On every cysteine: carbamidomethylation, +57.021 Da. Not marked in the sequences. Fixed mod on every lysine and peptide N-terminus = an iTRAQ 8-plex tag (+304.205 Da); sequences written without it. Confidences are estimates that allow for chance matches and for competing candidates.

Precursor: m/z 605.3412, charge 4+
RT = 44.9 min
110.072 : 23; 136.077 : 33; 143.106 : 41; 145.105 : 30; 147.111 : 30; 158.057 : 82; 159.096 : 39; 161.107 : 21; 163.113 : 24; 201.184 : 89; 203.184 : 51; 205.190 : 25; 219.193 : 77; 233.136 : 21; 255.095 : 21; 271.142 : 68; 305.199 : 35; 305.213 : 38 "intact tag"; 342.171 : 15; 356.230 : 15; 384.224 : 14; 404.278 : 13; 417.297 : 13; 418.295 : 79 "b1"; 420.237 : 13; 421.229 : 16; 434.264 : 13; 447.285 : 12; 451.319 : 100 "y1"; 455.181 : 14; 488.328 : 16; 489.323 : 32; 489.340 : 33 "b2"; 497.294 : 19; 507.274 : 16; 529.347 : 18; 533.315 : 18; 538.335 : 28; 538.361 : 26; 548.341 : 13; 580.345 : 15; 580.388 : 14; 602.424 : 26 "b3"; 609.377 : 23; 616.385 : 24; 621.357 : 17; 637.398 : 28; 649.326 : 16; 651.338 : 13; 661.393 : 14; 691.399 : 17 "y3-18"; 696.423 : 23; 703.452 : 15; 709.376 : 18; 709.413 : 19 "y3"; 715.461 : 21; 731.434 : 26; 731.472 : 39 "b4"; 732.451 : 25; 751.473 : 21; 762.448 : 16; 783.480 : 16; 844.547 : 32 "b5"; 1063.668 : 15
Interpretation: IALELAQNLNDPIEEK (90%)
Modifications: only the fixed ones
Formula: C93[13C]14H180N26[15N]2O34
Backbone bonds with an ion: 7 of 15
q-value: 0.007
Observed mass: 2417.336 Da

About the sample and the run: The sample was obtained from Arachis hypogaea. The sample: run type: fraction series; material: shell; extract: high-pH reversed-phase peptide fraction; itraq channels: mixed treatment conditions. Proteolysis: trypsin. Instrument: TripleTOF 5600.